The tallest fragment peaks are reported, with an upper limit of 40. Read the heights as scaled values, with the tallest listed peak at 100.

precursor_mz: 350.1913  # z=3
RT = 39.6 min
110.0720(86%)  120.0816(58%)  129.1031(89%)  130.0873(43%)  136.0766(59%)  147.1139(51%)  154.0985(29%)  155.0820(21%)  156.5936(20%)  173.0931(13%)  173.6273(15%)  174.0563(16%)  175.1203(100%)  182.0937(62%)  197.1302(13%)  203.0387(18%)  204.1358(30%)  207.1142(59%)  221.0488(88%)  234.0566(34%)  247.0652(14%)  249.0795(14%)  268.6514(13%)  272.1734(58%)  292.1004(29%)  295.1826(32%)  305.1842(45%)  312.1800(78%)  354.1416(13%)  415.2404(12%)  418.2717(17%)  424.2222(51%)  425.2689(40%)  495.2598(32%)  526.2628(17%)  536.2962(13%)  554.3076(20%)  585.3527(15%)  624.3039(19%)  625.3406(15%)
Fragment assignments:
- 175.1203: y1
- 312.1800: y2
- 156.5936: y2(2+)
- 425.2689: y3
- 554.3076: y4
- 625.3406: y5
- 424.2222: b4
- 495.2598: b5
- 624.3039: b6
- 536.2962: y4-H2O
- 268.6514: y4-H2O(2+)
- 182.0937: b2-H2O
- 110.0720: H immonium
Matches: {"QAIE(-18.01)AEIHR": "fair, 65%", "QAIEAE(-18.01)IHR": "speculative, 20%"}
The fragments leave the site open.

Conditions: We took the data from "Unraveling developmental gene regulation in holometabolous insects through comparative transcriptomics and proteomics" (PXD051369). Species of origin: Bombyx mori. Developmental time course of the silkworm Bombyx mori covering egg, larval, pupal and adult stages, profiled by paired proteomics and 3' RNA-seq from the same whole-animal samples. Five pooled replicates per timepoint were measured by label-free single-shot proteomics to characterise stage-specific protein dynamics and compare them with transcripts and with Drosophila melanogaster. The sample: material: whole animal; time: egg, freshly laid (white); stage: egg. Proteolysis was carried out with trypsin. Tandem mass spectra were obtained on Orbitrap Exploris 480 by means of HCD fragmentation.